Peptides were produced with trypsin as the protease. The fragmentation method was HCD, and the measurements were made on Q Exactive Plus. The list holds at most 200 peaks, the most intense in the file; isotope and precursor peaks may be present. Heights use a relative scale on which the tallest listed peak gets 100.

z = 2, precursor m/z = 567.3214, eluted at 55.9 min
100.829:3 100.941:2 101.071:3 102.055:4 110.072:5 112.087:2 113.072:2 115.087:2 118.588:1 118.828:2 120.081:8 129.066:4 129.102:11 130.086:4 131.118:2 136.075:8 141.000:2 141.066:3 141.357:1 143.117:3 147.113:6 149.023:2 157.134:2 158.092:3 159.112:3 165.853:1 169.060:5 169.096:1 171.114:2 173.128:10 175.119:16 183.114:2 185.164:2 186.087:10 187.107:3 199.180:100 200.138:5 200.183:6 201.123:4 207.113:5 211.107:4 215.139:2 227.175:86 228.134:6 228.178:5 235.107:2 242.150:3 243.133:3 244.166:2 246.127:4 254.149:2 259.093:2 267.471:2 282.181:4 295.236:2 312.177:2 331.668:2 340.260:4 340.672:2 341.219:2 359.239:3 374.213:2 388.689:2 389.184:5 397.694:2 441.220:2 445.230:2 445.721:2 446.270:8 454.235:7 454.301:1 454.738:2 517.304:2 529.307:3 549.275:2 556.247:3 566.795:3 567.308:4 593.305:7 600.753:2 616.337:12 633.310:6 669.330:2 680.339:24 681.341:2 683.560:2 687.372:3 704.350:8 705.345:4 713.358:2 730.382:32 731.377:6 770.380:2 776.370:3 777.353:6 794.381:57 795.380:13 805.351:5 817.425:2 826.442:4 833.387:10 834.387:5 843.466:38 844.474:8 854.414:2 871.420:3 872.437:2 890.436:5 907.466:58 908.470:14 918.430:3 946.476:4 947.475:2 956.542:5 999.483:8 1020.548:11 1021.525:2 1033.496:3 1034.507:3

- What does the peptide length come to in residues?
  Number of residues: 10.

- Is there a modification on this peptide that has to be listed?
  Yes, it has oxidation on M6.

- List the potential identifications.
  ILINSM[Oxidation]SALR (confident, 99%)

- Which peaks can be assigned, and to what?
  immonium R-NH3 at 112.09, y1-NH3 at 158.09, y1 at 175.12, a2 at 199.18, internal IN-CO at 200.14, a2 isotope at 200.18, b2 at 227.18, internal IN at 228.13, b2 isotope at 228.18, y6-H2O^2+ at 331.67, b3 at 340.26, y6^2+ at 340.67, internal LIN at 341.22, y3 at 359.24, y7-H2O^2+ at 388.69, y7-NH3^2+ at 389.18, y7^2+ at 397.69, y8-H2O^2+ at 445.23, y8-NH3^2+ at 445.72, y4 at 446.27, y8^2+ at 454.24, b4 at 454.30, y8^2+ isotope at 454.74, y5-CH4SO at 529.31, y5 at 593.31, y6-CH4SO at 616.34, y6 at 680.34, y6 isotope at 681.34, y7-CH4SO at 730.38, y7-H2O at 776.37, y7-NH3 at 777.35, y7 at 794.38, y7 isotope at 795.38, y8-CH4SO at 843.47, y8-CH4SO isotope at 844.47, y8-NH3 at 890.44, y8 at 907.47, y8 isotope at 908.47, y9 at 1020.55

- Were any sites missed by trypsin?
  Missed cleavages: none.

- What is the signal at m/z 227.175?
  mz=227.175; ion=b2; description=the first 2 residues (IL), charge 1+

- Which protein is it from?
  SET domain-containing protein (AXG93_1772s1060, A0A176WHQ7), residues 651 to 660; it is shared, with other genes numbering 1.

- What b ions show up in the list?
  b2, b3 and b4.